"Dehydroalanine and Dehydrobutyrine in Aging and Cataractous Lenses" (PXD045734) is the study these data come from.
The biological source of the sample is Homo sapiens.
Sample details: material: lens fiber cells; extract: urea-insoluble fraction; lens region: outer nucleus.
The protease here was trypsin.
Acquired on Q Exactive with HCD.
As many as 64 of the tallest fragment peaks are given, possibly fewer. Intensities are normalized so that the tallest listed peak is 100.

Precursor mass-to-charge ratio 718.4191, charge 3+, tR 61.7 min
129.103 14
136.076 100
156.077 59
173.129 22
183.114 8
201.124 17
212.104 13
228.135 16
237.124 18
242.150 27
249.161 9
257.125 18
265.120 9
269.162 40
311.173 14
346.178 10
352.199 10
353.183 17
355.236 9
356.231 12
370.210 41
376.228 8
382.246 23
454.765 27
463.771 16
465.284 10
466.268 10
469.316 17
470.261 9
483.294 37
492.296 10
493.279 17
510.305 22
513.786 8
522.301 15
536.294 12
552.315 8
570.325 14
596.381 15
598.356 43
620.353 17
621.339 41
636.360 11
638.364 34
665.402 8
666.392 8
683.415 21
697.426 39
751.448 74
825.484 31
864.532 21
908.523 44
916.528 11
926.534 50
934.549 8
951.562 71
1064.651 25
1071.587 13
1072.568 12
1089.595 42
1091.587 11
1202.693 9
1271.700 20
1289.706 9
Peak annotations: y1+ 156.077; y2+ 269.162; y3+ 382.246; y4+ 510.305; y5+ 638.364; y6+ 751.448; y6++ 376.228; y7+ 864.532; y8+ 951.562; y9+ 1064.651; b3+ 356.231; b4+ 469.316; b5+ 598.356; b6+ 697.426; b7+ 825.484; b8+ 926.534; b8++ 463.771; b9+ 1089.595; b11+ 1289.706; y4-H2O+ 492.296; y4-NH3+ 493.279; y5-NH3+ 621.339; y5-NH3++ 311.173; b8-H2O+ 908.523; b8-H2O++ 454.765; b9-H2O+ 1071.587; b9-NH3+ 1072.568; b9-H2O++ 536.294; b11-H2O+ 1271.700; b11-H2O++ 636.360; int IS-CO 173.129; int IS-H2O 183.114; int IS 201.124; int NL 228.135; int TY-CO 237.124; int LQ 242.150; int QQ 257.125; int TY 265.120; int ILQ 355.236; int LQQ 370.210; int NLLE 470.261; int ILQQ 483.294; imm(Y) 136.076
Putative peptide: KNLLEVQTYISILQQIIH
ID confidence: 0.99
Monoisotopic mass: 2152.2256 Da; Protein match: Filensin (BFSP1, Q12934); Position in protein: 178-195; Precursor neutral mass: 2152.235 Da; Cleavage: one end was not made by the enzyme; Order taken from the database: K1-L3